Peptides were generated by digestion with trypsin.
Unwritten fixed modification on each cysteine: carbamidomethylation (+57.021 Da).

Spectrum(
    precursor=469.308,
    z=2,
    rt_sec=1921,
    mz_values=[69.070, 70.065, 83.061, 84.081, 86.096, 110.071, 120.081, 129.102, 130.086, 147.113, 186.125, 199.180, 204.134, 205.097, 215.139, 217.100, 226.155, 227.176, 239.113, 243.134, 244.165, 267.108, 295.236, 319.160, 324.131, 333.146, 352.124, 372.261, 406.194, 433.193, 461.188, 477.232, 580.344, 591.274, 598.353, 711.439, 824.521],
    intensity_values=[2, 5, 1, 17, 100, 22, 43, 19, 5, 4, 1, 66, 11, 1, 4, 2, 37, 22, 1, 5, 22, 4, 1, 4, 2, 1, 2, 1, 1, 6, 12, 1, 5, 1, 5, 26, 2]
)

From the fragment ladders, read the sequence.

The neutral mass of the precursor (m/z 469.308, 2+) is 936.601 Da.

The y series goes from the C-terminus, and its starting value is water plus a proton (19.018):
y1 147.113: +128.095 = K
y2 244.165: +97.052 = P
y3 372.261: +128.096 = K
y5 598.353: +226.092 = possibly E + P
y6 711.439: +113.086 = L/I
y7 824.521: +113.082 = L/I
Interval from the last y ion to the full peptide (MH+): 113.09 = L/I

These singly charged ions give only part of the sequence: LLL(226.092 Da)KPK. L = Leu or Ile.

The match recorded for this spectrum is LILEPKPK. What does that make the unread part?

226.092 = EP (calculated 226.095)
The peptide's calculated mass is 936.601 Da.

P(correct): 99%
Peak labels: y1 at 147.113 | y2 at 244.165 | y3 at 372.261 | y5 at 598.353 | y6 at 711.439 | y7 at 824.521 | b2 at 227.176 | y1-H2O at 129.102 | y1-NH3 at 130.086 | y2-H2O at 226.155 | y5-H2O at 580.344 | a2 at 199.180 | int. LE-CO at 215.139 | int. LE at 243.134 | P immonium at 70.065 | K-NH3 immonium at 84.081 | L/I immonium at 86.096